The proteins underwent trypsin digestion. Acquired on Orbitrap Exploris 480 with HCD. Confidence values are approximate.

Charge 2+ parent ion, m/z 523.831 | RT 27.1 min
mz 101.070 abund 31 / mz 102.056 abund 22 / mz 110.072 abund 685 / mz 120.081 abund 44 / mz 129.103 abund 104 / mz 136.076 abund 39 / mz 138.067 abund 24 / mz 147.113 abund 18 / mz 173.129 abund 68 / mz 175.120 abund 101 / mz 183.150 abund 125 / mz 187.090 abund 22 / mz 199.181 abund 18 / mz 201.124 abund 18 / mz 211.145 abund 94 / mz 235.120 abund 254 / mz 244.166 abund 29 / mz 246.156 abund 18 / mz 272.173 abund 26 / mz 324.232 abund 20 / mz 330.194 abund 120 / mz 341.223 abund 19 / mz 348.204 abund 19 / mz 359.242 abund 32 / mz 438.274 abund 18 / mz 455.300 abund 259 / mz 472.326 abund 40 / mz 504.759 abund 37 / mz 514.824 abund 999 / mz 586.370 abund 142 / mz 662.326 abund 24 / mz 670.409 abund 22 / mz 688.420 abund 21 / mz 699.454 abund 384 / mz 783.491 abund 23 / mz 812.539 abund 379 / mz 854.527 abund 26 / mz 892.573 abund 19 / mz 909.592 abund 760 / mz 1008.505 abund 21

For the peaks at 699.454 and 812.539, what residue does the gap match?
Here the gap is 113.085, a match for leucine or isoleucine (L/I) with its residue mass of 113.084.

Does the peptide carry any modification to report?
No, none.

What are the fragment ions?
110.07 imm. H, 175.12 y1, 183.15 internal PL-28, 211.15 internal PL, 235.12 b2, 246.16 y2, 324.23 internal PLL, 330.19 b3-18, 341.22 internal LLN, 348.20 b3, 359.24 y3, 438.27 internal PLLN, 455.30 y8(2+), 472.33 y4, 514.82 parent-18(2+), 586.37 y5, 670.41 b6-18, 688.42 b6, 699.45 y6, 783.49 b7-18, 812.54 y7, 854.53 b8-18, 892.57 y8-17, 909.59 y8

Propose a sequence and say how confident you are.
1. HPLLNLLAR (0.99)

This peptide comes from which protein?
Putative signal transduction protein (Dvul_0903, A0A0H3A705, Nitratidesulfovibrio vulgaris), residues 36 to 44.

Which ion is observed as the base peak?
At m/z 514.824: parent-18(2+), corresponding to the whole peptide after loss of water.

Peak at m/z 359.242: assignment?
The m/z 359.242 peak is y3, meaning the last 3 residues (LAR), charge 1+.